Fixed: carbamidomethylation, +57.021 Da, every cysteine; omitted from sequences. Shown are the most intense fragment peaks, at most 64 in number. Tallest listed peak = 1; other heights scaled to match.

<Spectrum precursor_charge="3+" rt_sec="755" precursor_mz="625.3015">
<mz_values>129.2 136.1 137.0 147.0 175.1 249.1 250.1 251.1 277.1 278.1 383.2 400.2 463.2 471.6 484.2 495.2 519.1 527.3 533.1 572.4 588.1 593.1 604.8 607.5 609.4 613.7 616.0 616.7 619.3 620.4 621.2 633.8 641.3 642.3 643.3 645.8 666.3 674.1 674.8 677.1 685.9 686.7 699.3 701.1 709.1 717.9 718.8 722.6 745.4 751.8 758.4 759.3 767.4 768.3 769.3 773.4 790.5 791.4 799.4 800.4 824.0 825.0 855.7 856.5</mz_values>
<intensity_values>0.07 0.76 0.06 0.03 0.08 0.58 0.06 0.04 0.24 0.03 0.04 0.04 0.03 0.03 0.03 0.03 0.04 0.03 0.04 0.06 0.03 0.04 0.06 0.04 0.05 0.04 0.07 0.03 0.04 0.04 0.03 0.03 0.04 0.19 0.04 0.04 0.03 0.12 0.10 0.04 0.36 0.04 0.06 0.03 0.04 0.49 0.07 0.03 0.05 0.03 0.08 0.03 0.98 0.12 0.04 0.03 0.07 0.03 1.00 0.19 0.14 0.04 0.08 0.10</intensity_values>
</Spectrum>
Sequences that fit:
1) YLYSGM(+15.99)NSSRPTTPQR (near certain, 99%)
PTMs: oxidation on M6 | Formula: C79H124N24O27S | Calculated mass: 1872.8788 Da | Bonds covered: 8 of 15 | Protein: Serine/threonine-protein phosphatase beta isoform (flw, P48462) | Protein's organism: Drosophila melanogaster | Neutral mass: 1872.883 Da
Labelled peaks:
ion	m/z
Y immonium	136.1
y1	175.1
a2	249.1
b2	277.1
y3	400.2
b4	527.3
y10²⁺	572.4
y11²⁺	645.8
y12²⁺	674.1
y6	699.3
y13²⁺	717.9
y14²⁺	799.4

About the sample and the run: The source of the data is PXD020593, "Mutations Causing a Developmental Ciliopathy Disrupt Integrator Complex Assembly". The study's record names Drosophila melanogaster and Homo sapiens. Sample conditions: strain: S2. The proteins were cleaved with trypsin. The peptides were measured on Orbitrap Fusion. Low-resolution MS/MS; allow 0.5 m/z on fragment masses.